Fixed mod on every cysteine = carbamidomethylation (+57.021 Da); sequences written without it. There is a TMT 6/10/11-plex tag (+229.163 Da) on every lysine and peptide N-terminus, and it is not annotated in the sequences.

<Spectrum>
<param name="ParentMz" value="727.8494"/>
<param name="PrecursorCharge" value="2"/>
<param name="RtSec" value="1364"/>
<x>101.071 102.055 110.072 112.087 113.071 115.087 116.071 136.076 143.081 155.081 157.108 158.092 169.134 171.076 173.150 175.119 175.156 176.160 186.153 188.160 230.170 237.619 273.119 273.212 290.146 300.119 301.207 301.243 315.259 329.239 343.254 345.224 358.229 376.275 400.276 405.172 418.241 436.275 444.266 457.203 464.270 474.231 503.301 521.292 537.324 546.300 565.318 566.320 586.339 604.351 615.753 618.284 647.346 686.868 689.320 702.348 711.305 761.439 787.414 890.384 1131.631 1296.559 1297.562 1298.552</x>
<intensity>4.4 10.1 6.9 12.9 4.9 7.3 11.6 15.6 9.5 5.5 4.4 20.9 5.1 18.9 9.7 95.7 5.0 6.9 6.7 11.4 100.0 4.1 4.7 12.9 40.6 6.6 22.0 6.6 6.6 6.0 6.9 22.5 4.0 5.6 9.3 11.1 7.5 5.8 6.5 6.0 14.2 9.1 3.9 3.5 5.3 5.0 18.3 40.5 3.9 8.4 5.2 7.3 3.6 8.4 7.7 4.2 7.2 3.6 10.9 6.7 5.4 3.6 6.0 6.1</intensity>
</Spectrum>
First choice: AYTPVSSDDDR (confidence 99%)
Theoretical neutral mass: 1453.6888 Da; Error: -3.1 ppm; Share of listed intensity explained: 51%; Backbone bonds with an ion: 7 of 10; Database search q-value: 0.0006; Organism: Homo sapiens; Observed mass: 1453.684 Da; Residues the ladder does not order: P4-V5, S6-D8
Annotation: {"imm. R-NH3": 112.09, "imm. Y": 136.08, "y1-H2O": 157.11, "y1-NH3": 158.09, "y1": 175.12, "tag ion": 230.17, "y2-NH3": 273.12, "a1": 273.21, "y2": 290.15, "b1": 301.21, "y3": 405.17, "a2": 436.28, "b2": 464.27, "a3": 537.32, "b3": 565.32, "b5": 761.44, "y8": 890.38}

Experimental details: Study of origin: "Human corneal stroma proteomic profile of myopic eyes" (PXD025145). Species sampled: Homo sapiens. Experimental condition: run type: fraction series; material: corneal stroma tissue (surgical lenticule); clinical group: myopia; tmt channels: low myopia (3 pools) and high myopia (3 pools); fraction: fraction 2. Protein digestion was performed with trypsin. Instrument = Q Exactive; fragmentation = HCD.